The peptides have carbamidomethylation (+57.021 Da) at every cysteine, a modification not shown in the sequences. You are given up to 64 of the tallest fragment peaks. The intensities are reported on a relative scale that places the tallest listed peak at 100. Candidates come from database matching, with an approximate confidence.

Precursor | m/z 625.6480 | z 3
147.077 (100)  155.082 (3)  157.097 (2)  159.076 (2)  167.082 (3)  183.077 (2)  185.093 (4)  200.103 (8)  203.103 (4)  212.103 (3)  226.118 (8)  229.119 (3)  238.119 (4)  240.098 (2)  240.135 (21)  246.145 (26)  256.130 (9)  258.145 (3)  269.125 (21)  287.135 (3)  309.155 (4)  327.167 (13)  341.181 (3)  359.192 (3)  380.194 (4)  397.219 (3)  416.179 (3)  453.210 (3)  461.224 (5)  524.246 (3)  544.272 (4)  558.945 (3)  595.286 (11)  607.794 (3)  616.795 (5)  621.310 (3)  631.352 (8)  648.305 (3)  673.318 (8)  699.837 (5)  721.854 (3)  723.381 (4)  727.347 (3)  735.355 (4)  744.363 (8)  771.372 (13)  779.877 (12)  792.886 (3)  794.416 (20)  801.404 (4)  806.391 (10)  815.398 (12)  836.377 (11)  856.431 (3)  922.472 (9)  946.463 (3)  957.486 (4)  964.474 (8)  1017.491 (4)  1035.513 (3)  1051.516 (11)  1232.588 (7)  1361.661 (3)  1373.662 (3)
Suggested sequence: EKTGQEYKPGNPSAAAVQ
Confidence: 99%
Elemental formula: C80H127N23O29
Calculated mass: 1873.9170 Da
Error: +2.8 ppm
Explained intensity: 72%
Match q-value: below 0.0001
Source protein: Bifunctional glutamate/proline--tRNA ligase (Eprs1, Q8CGC7)
Precursor neutral mass: 1873.922 Da
Order not shown by the fragments: E1-K2, G4-Q5, P9-N11, P12-A14
Matched peaks: 147.077 is y1 | 155.082 is int. PG | 157.097 is int. PS-CO | 159.076 is int. TG | 167.082 is int. PS-H2O | 185.093 is int. PS | 212.103 is int. NP | 229.119 is y2-NH3 | 238.119 is int. PSA-H2O | 240.135 is b2-H2O | 246.145 is y2 | 256.130 is int. PSA | 258.145 is b2 | 269.125 is int. PGN | 287.135 is int. TGQ | 327.167 is int. PSAA | 341.181 is b3-H2O | 359.192 is b3 | 397.219 is int. KPGN | 416.179 is int. TGQE | 453.210 is int. PGNPS | 524.246 is int. PGNPSA | 544.272 is b5 | 607.794 is b11-H2O(2+) | 616.795 is b11(2+) | 673.318 is b6 | 699.837 is b13-H2O(2+) | 721.854 is y14-NH3(2+) | 735.355 is b14-H2O(2+) | 744.363 is b14(2+) | 771.372 is b15-NH3(2+) | 779.877 is b15(2+) | 806.391 is b16-H2O(2+) | 815.398 is b16(2+) | 836.377 is b7 | 856.431 is b17-NH3(2+) | 946.463 is b8-H2O | 964.474 is b8 | 1232.588 is b11

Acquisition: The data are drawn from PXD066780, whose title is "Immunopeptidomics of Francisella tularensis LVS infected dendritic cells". These are peptides measured without any protease digest. Instrument: Q Exactive.